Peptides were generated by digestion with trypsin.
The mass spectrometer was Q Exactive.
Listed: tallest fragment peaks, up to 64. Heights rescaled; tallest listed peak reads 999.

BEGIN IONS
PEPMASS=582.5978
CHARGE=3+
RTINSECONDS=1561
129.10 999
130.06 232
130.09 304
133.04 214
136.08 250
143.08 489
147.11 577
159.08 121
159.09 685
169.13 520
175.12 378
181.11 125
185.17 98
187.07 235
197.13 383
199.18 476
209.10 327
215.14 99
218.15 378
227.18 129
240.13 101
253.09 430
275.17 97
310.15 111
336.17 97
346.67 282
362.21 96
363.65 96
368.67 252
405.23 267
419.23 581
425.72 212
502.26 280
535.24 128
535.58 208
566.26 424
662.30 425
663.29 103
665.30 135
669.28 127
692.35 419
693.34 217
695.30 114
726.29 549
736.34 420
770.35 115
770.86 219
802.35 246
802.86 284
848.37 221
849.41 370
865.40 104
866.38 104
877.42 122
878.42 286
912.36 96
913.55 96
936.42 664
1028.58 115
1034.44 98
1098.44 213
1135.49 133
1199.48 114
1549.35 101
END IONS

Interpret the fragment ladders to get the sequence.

Neutral mass 1744.772 Da (precursor m/z 582.5978, 3+).

From a start of water plus a proton (19.018), the y ions read from the C-terminal end:
y1 147.11: +128.09 = K
y2 218.15: +71.04 = A
y3 275.17: +57.02 = G
y4 362.21: +87.04 = S
y5 419.23: +57.02 = G
y6 566.26: +147.03 = M(+15.99)
y7 726.29: +160.03 = C(+57.02)
y8 912.36: +186.07 = W
y(n) 1098.44: +186.08 = possibly W, or A + D, or E + G (order not shown)
y(n) 1199.48: +101.04 = T
From the last y ion to the whole peptide (MH+): 546.30 = a gap of unknown composition

b ladder (N-terminus first), start = proton (1.007):
b2 143.08: +142.07 = possibly A + A
b3 240.13: +97.05 = P

Across the two ladders, b 240.13 to the complement of y 1199.48: 307.18 = a gap of unknown composition

Reading, N- to C-terminus: {142.07}P{307.18}T{186.08}WC[Carbamidomethyl]M[Oxidation]GSGAK (unresolved stretches are given as masses).

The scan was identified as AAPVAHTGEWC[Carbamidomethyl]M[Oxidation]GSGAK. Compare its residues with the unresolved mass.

142.07 Da is AA, whose residues add up to 142.074.
307.18 Da is VAH, whose residues add up to 307.164.
186.08 Da is GE, whose residues add up to 186.064.
The whole peptide comes to 1744.766 Da, against 1744.772 measured.

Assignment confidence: 0.99
Peaks accounted for:
  129.10 y1-H2O
  130.09 y1-NH3
  133.04 Imm-C(cam)
  143.08 b2
  147.11 y1
  159.09 Imm-W
  218.15 y2
  240.13 b3
  275.17 y3
  310.15 AHT internal
  362.21 y4
  363.65 y7(2+)
  405.23 PVAH internal
  419.23 y5
  502.26 y6-CH4SO
  535.24 y15(3+)
  535.58 y15(3+) iso1
  566.26 y6
  662.30 y7-CH4SO
  726.29 y7
  770.35 y15-CH4SO(2+)
  802.35 y15(2+)
  802.86 y15(2+) iso1
  848.37 y8-CH4SO
  912.36 y8
  1034.44 y10-CH4SO
  1098.44 y10
  1135.49 y11-CH4SO
  1199.48 y11